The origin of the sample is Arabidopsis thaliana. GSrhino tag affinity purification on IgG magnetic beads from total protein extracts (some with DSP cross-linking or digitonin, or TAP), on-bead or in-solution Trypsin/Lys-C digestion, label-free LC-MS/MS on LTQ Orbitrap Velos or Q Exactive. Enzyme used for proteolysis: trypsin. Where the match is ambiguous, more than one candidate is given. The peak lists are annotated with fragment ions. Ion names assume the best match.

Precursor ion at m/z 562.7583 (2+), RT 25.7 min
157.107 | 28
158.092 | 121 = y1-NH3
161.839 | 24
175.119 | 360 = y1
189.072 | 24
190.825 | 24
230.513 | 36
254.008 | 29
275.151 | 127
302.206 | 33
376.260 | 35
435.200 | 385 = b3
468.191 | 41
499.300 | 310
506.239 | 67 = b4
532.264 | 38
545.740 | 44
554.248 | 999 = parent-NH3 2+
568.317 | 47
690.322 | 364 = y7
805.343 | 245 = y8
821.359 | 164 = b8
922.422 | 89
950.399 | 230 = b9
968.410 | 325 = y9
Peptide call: RYDANSGGER (firm)
Calculated monoisotopic mass: 1123.5006 Da; Bond coverage: 6 of 9; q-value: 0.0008; Neutral mass: 1123.502 Da; Order not shown by the fragments: N5-G8